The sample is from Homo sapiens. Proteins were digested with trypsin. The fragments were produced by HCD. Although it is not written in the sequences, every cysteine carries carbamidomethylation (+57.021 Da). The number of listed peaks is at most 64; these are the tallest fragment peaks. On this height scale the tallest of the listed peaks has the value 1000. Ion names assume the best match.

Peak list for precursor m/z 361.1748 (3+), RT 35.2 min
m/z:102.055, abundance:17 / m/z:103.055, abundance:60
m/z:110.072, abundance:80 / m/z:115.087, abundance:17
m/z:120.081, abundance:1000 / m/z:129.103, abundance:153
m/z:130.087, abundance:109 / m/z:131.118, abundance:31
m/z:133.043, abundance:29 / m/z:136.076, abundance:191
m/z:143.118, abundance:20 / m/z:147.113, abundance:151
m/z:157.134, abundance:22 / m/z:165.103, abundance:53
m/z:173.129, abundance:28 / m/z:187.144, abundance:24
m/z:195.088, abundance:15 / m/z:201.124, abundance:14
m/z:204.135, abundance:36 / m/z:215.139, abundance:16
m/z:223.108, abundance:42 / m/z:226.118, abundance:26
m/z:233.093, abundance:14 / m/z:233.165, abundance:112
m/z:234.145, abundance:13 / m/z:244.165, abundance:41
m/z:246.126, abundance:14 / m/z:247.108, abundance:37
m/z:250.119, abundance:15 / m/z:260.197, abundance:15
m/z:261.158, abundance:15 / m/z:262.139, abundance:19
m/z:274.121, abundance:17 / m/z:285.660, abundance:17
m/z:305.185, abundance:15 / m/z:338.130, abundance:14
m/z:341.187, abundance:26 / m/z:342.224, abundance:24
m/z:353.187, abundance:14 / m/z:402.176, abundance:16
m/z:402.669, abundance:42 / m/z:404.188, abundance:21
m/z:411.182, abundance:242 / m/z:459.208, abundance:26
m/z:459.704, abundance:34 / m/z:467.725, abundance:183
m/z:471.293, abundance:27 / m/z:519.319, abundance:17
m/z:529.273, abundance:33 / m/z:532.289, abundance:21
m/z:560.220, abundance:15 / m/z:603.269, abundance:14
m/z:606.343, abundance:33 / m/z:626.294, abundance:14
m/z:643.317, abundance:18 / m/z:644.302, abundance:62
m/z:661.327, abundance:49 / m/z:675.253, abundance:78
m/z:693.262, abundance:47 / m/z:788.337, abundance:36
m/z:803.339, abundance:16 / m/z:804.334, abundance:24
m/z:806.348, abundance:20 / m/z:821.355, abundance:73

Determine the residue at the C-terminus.
K, that is, lysine.

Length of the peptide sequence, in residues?
Length: 8 residues.

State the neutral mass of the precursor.
1080.503 Da, i.e. (m/z − 1.00728) × 3.

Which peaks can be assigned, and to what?
102.055 = E immonium; 120.081 = F immonium; 129.103 = y1-18; 130.087 = y1-17; 133.043 = C(cam) immonium; 147.113 = y1; 233.165 = a2; 246.126 = internal-LC-28; 261.158 = b2; 262.139 = y2; 274.121 = internal-LC; 402.176 = b6-17(2+); 402.669 = y6-17(2+); 411.182 = y6(2+); 467.725 = y7(2+); 532.289 = y4; 643.317 = y5-18; 644.302 = y5-17; 661.327 = y5; 804.334 = y6-17; 821.355 = y6

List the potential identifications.
FLCERNDK
Match probability: 99%
Alternative assignments: -

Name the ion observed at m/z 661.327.
Identity of m/z 661.327: y5 - the last 5 residues (ERNDK), charge 1+.

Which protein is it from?
TRAF2 and NCK-interacting protein kinase (TNIK, Q9UKE5), residues 1326 to 1333; the same sequence is also encoded elsewhere (other genes: 2).

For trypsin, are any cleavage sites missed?
Total missed: 1 (after R5).